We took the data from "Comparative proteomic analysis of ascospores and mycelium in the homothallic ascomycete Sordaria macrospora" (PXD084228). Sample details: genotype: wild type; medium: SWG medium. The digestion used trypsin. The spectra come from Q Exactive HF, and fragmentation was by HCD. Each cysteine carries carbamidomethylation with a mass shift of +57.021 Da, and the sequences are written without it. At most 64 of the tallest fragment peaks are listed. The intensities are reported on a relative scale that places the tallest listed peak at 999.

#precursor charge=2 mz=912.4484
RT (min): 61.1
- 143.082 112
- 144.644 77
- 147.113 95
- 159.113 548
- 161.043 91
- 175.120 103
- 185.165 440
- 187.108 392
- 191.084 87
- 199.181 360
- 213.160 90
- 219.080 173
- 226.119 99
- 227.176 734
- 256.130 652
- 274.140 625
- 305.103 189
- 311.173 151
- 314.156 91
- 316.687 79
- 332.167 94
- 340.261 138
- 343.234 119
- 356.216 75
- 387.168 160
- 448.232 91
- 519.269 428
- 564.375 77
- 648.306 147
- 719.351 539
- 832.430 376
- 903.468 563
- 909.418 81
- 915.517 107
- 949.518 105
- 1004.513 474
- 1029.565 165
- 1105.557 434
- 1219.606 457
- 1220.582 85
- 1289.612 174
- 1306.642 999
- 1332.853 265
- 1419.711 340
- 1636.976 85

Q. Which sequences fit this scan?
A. SVSMLSNTTAIAEAWSR
Estimated confidence: 90%

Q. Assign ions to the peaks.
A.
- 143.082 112 none
- 144.644 77 none
- 147.113 95 none
- 159.113 548 a2
- 161.043 91 none
- 175.120 103 y1
- 185.165 440 none
- 187.108 392 b2
- 191.084 87 internal-SM-CO
- 199.181 360 none
- 213.160 90 none
- 219.080 173 internal-SM
- 226.119 99 none
- 227.176 734 none
- 256.130 652 b3-H2O
- 274.140 625 b3
- 305.103 189 none
- 311.173 151 none
- 314.156 91 internal-SML-H2O
- 316.687 79 none
- 332.167 94 internal-SML
- 340.261 138 none
- 343.234 119 none
- 356.216 75 none
- 387.168 160 b4-H2O
- 448.232 91 y3
- 519.269 428 y4
- 564.375 77 none
- 648.306 147 y5
- 719.351 539 b7
- 832.430 376 y7
- 903.468 563 y8
- 909.418 81 none
- 915.517 107 none
- 949.518 105 none
- 1004.513 474 y9
- 1029.565 165 none
- 1105.557 434 b11
- 1219.606 457 y11
- 1220.582 85 none
- 1289.612 174 y12-NH3
- 1306.642 999 y12
- 1332.853 265 none
- 1419.711 340 y13
- 1636.976 85 none

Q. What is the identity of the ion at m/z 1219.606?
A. Ion y11 is the peak at m/z 1219.606: the last 11 residues (NTTAIAEAWSR), charge 1+.

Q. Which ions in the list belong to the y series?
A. y1, y3, y4, y5, y7, y8, y9, y11, y12 and y13.

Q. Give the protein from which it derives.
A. Tubulin alpha chain (SMACR_04628, A0A8S9A4Y9), residues 380 to 396.